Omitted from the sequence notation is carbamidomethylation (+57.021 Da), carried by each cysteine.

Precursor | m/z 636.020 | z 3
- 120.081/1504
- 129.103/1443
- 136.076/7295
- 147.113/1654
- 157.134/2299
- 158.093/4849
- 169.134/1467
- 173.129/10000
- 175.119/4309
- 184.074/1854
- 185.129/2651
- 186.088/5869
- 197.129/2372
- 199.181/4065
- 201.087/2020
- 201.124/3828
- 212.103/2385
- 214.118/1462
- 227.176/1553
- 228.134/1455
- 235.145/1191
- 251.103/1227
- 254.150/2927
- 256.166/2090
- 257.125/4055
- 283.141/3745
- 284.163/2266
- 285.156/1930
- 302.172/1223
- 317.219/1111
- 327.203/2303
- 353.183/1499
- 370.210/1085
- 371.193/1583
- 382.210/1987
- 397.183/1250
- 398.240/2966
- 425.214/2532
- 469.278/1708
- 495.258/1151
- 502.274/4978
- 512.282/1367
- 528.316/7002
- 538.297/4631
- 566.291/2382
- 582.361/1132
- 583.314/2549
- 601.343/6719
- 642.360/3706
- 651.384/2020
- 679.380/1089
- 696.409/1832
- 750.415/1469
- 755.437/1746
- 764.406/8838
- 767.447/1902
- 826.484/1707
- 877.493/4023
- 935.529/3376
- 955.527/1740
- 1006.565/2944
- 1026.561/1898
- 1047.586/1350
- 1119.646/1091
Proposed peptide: SITSILEDGLLYVNNVR - very likely, 90%
Modifications: none
Theoretical neutral mass: 1905.0207 Da
Explained intensity: 35%
Bonds covered: 7 of 16
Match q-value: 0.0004
Protein: Vesicular-fusion protein SEC18 (NCU03387, Q1K5G2)
Location: 618-634
Protein's organism: Neurospora crassa
Precursor neutral mass: 1905.038 Da
Ions assigned: 136.076 Y immonium | 158.093 y1-NH3 | 173.129 a2 | 175.119 y1 | 201.124 b2 | 284.163 b3-H2O | 302.172 b3 | 371.193 b4-H2O | 502.274 y4 | 601.343 y5 | 750.415 y13-H2O++ | 764.406 y6 | 877.493 y7

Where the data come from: Sample source (organism): Neurospora crassa. Protein cleavage by trypsin. The instrument used was Q Exactive.